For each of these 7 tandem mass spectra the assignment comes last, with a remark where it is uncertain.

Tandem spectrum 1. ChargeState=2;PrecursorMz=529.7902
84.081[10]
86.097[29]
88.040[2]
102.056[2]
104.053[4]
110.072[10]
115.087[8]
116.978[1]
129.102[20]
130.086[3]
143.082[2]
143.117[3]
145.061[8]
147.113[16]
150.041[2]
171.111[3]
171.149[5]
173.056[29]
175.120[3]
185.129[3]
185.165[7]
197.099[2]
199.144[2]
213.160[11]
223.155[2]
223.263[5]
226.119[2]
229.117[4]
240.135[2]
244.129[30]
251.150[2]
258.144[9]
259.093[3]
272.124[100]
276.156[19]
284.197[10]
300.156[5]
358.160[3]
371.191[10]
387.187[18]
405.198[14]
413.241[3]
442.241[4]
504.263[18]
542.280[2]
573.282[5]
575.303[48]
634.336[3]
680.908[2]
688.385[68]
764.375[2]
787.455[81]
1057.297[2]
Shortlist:
1. DGVVLAVEEK: 99%
Protein: Proteasome subunit alpha (psmA1, A0A060HMB0) | Residues whose order the peaks leave open: D1-G2
Peak annotations:
- b3, 272.124
- y7, 787.455
- y6, 688.385
- y5, 575.303
- a3, 244.129
- b2, 173.056
- imm. L/I, 86.097
- y1-H2O, 129.102
- y2, 276.156
- y4, 504.263
- y3-H2O, 387.187
- y1, 147.113
- y3, 405.198
- int(VL), 213.160
- int(VLA), 284.197
- imm. K-NH3, 84.081
- b4, 371.191
- y2-H2O, 258.144
- a2, 145.061
- int(VL-CO), 185.165
- int(VV-CO), 171.149
- int(AVE), 300.156
- int(VE), 229.117
- int(AV-CO), 143.117
- int(VEE), 358.160
- int(EE), 259.093
- y1-NH3, 130.086
- int(LAVE), 413.241
- int(AV), 171.111
- int(LA), 185.129
- imm. E, 102.056
- a1, 88.040
- int(VV), 199.144

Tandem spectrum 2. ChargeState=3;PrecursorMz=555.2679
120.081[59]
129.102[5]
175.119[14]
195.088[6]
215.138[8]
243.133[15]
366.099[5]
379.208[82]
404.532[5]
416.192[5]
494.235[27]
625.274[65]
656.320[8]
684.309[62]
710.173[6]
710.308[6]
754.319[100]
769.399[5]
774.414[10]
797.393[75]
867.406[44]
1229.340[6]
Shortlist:
1. GHEGVFGIIEMDGFR: 99%
Protein: DUF35 domain-containing protein (NVIE_004950, A0A060HH56) | Residues whose order the peaks leave open: G1-H2, E3-G7, G13-F14
Peak annotations:
- y6, 754.319
- y3, 379.208
- b8, 797.393
- y5, 625.274
- b7, 684.309
- imm. F, 120.081
- y7, 867.406
- y4, 494.235
- int(IE), 243.133
- y1, 175.119
- int(IE-CO), 215.138
- b2, 195.088
- a8, 769.399

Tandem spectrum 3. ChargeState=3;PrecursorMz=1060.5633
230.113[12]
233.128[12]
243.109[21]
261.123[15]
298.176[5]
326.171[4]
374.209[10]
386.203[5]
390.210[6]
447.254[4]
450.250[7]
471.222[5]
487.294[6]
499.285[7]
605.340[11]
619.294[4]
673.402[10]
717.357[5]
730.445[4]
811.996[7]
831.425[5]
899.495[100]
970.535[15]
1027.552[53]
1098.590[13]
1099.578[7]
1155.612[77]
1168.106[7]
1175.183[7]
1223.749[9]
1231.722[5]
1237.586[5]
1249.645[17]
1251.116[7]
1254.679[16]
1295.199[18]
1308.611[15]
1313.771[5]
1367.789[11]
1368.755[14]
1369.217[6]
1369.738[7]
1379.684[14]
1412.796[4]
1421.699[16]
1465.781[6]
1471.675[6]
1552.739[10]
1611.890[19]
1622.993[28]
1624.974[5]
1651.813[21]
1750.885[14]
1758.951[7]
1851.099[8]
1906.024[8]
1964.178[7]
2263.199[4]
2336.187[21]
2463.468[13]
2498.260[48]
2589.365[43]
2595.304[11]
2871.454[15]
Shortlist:
1. LTTQFPEVTSAVFFPEKELEDELGLLVK: 60%
Peak annotations:
- y23, 2589.365
- y14, 1611.890
- y23²⁺, 1295.199
- y12-NH3, 1368.755
- y12-H2O, 1367.789
- y16, 1906.024
- y15, 1758.951
- y9-H2O²⁺, 499.285
- b3-H2O, 298.176

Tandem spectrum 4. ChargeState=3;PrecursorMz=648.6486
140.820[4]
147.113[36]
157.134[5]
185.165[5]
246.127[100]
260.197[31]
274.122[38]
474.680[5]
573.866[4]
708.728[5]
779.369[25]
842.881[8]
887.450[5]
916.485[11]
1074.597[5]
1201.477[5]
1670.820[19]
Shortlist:
1. C(+57.02)IIC(+57.02)HADGRTEEIELK: 90%
Protein: Aconitate hydratase (aco, A0A060HP07) | Residues whose order the peaks leave open: C1-I2, C4-E14
Peak annotations:
- a2, 246.127
- b2, 274.122
- y1, 147.113
- y2, 260.197
- y13²⁺, 779.369
- y14, 1670.820
- b14²⁺, 842.881

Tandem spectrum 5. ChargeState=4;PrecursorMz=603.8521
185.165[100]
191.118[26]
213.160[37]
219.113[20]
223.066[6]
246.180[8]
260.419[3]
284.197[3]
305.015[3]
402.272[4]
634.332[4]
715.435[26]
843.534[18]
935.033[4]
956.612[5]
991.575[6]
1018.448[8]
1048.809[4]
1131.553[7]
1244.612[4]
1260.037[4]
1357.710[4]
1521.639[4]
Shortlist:
1. VIAFLDGDRAGDLILKELAGVVK: 90%
Protein: DNA primase DnaG (dnaG, A0A060HGP2) | Residues whose order the peaks leave open: V1-I2, D6-I14, E17-A19, G20-V21, V22-K23
Peak annotations:
- a2, 185.165
- b2, 213.160
- int(AF-CO), 191.118
- y7, 715.435
- int(AF), 219.113
- y8, 843.534
- y2, 246.180
- y19²⁺, 991.575
- y9, 956.612
- y4, 402.272
- y18²⁺, 935.033
- b3, 284.197

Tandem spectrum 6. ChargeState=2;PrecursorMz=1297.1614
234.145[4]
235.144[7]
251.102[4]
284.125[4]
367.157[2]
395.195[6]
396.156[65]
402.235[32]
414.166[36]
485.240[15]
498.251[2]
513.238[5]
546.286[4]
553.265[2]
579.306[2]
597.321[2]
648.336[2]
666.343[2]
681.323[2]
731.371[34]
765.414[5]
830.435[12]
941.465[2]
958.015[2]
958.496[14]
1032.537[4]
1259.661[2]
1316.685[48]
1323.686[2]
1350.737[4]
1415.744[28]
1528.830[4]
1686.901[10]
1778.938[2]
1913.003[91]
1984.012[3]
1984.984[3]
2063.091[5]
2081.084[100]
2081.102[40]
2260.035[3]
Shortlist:
1. YSYVPAPEGTIVGSTIQVGQGSPASK: 99%
Protein: Large ribosomal subunit protein uL2 (rpl2p, A0A060HNR3) | Residues whose order the peaks leave open: Y1-S2, P5-A6, P7-E8, G9-T10, S14-I16, G19-Q20, G21-S22, P23-A24, S25-K26
Peak annotations:
- y22, 2081.084
- y20, 1913.003
- b3-H2O, 396.156
- y14, 1316.685
- b3, 414.166
- y8, 731.371
- y4, 402.235
- y15, 1415.744
- a4, 485.240
- y10, 958.496
- y9, 830.435
- y18, 1686.901
- int(PAPE), 395.195
- y22-H2O, 2063.091
- b4, 513.238
- int(PEG), 284.125
- y6, 546.286
- y2, 234.145
- b2, 251.102
- y16, 1528.830
- y22-NH3²⁺, 1032.537
- y13, 1259.661
- y10-NH3, 941.465
- int(PAPEGT), 553.265
- b6, 681.323
- int(PEGTIV), 597.321

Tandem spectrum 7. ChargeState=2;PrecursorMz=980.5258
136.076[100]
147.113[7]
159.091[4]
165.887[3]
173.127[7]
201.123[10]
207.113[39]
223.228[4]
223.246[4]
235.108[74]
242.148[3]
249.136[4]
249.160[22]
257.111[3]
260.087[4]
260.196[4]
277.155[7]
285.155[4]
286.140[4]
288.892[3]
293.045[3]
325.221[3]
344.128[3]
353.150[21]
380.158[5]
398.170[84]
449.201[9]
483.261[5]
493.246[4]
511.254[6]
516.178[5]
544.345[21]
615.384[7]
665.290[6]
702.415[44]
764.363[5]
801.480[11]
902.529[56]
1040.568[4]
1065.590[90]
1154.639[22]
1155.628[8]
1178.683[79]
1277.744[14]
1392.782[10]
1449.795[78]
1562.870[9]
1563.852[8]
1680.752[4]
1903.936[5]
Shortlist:
1. SFYIGDVLYTVSAGNLIK: 99%
Protein: Beta propeller domain containing protein (NVIE_002220, A0A060HML7) | Residues whose order the peaks leave open: S1-F2, G14-L16
Peak annotations:
- imm. Y, 136.076
- y10, 1065.590
- b3, 398.170
- y11, 1178.683
- y14, 1449.795
- b2, 235.108
- y9, 902.529
- y7, 702.415
- a2, 207.113
- int(YI-CO), 249.160
- y5, 544.345
- y12, 1277.744
- y8, 801.480
- y13, 1392.782
- int(TV), 201.123
- int(YIGD), 449.201
- y15, 1562.870
- y6, 615.384
- int(TV-CO), 173.127
- int(YI), 277.155
- y1, 147.113
- b4, 511.254
- b6-H2O, 665.290
- b3-H2O, 380.158
- a4, 483.261
- b7-H2O, 764.363
- int(IGD), 286.140
- int(GNL), 285.155
- y2, 260.196
- b4-H2O, 493.246

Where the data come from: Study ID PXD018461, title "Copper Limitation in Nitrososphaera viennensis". Material from Nitrososphaera viennensis EN76 was analysed. Proteolysis: trypsin. These spectra were measured on Q Exactive Plus. Multiply charged fragments may be listed at their singly charged m/z, since the data were charge-deconvoluted.